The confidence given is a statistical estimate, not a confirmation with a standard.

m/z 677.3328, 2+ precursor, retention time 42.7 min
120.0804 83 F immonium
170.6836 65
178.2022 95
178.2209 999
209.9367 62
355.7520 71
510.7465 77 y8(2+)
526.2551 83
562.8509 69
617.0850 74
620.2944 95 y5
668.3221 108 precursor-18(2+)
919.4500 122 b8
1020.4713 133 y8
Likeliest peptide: VSFTGK(gg)QGEMR - 90%
Modifications: a diglycine remnant of ubiquitin on K6
Chemical formula: C56H92N18O19S
Error: +0.3 ppm
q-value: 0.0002
From protein: Structural maintenance of chromosomes protein 3 (SMC3, Q9UQE7)
Protein's organism: Homo sapiens
Observed mass: 1352.651 Da

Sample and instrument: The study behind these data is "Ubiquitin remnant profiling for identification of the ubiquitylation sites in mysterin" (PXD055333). Sample organism: Homo sapiens. The sample: strain: HEK293T; material: cells; extract: K-ε-GG ubiquitin remnant peptide enrichment. Protein cleavage by trypsin. The mass spectrometer used was Orbitrap Fusion Lumos, with HCD as the fragmentation method.